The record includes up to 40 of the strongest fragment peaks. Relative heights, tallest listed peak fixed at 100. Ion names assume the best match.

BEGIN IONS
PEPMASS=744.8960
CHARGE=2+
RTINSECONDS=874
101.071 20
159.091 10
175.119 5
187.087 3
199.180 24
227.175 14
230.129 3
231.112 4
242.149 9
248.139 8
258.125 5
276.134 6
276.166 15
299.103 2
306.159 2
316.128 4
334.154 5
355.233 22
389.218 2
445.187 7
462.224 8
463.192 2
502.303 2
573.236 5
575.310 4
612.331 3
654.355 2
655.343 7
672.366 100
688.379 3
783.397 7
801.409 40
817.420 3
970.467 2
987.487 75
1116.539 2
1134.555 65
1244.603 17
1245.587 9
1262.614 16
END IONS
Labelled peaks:
672.366 y6
987.487 y8
1134.555 y9
801.409 y7
199.180 a2
355.233 b3
101.071 immonium Q
1244.603 y10-H2O
1262.614 y10
276.166 y2
227.175 b2
159.091 immonium W
1245.587 y10-NH3
242.149 internal-LQ
248.139 internal-QF-CO
783.397 y7-H2O
655.343 y6-NH3
276.134 internal-QF
334.154 internal-FW
175.119 y1
316.128 internal-WE
575.310 y5
817.420 b6
688.379 b5
502.303 b4
389.218 internal-LQF
1116.539 y9-H2O
306.159 internal-FW-CO
970.467 y8-NH3
654.355 y6-H2O
Putative peptide: LLQFWEPLGETR (99%)
PTMs: none | Mass error: +0.1 ppm | Bonds covered: 8 of 11 | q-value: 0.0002 | Stretches of unproven order: L8-E10

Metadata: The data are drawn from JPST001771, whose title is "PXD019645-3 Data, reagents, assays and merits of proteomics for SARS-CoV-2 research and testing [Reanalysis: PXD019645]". Sample conditions: material: cells. The protease used was trypsin. Acquisition was done on Orbitrap Fusion Lumos.